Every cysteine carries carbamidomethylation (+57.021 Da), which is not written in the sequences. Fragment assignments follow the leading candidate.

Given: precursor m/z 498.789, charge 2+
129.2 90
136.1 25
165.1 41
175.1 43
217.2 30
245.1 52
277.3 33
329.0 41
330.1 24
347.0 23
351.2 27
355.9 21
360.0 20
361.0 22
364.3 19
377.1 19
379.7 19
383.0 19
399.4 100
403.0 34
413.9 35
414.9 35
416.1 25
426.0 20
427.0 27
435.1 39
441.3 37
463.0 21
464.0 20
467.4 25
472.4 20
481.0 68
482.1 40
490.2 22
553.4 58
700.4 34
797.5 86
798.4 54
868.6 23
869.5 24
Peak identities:
  175.1 y1+ +R
  553.4 y4+ +HQL
  277.3 y4++
  700.4 y5+ +F
  351.2 y5++
  797.5 y6+ +P
  399.4 y6++
  868.6 y7+ +A
  435.1 y7++
  798.4 y6+ isotope
Peptide call: KAPFHQLR, 99%
Formula: C46H73N15O10 | Theoretical neutral mass: 995.5665 Da | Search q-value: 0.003 | Cleavage: one end was not made by the enzyme | Stretches of unproven order: H5-L7

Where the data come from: Sample source (organism): Homo sapiens. The sample: run type: fraction series; strain: HCCLM3; material: cultured cells; health: hepatocellular carcinoma; medium: DMEM with 10% fetal bovine serum; extract: whole-cell lysate tryptic peptides, high-pH reversed-phase fractionated; fraction: 5. Proteolysis was carried out with trypsin. The peptide ions were fragmented by HCD; the mass spectrometer was Q Exactive HF. MS2 resolution: low (0.5 m/z tolerance).